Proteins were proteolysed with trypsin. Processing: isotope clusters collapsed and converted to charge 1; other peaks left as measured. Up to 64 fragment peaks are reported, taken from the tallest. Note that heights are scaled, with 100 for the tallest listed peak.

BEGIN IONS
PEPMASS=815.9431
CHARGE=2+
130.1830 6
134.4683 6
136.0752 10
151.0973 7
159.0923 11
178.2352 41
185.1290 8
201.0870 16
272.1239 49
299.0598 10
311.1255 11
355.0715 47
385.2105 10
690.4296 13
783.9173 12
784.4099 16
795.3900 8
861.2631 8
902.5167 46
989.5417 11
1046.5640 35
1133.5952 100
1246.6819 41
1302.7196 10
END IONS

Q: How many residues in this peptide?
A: Its length is 16 residues.

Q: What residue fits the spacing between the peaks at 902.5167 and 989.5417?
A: A gap of 87.0250 fits serine (S), residue mass 87.0320.

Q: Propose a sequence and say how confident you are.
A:
1. AEALLSGSPDGVFLVR (prob. 0.99)

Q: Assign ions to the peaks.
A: internal-AL = 185.1290; b2 = 201.0870; b3 = 272.1239; b4 = 385.2105; y6 = 690.4296; y8 = 902.5167; y9 = 989.5417; y10 = 1046.5640; y11 = 1133.5952; y12 = 1246.6819

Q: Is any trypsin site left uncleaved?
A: Zero missed sites.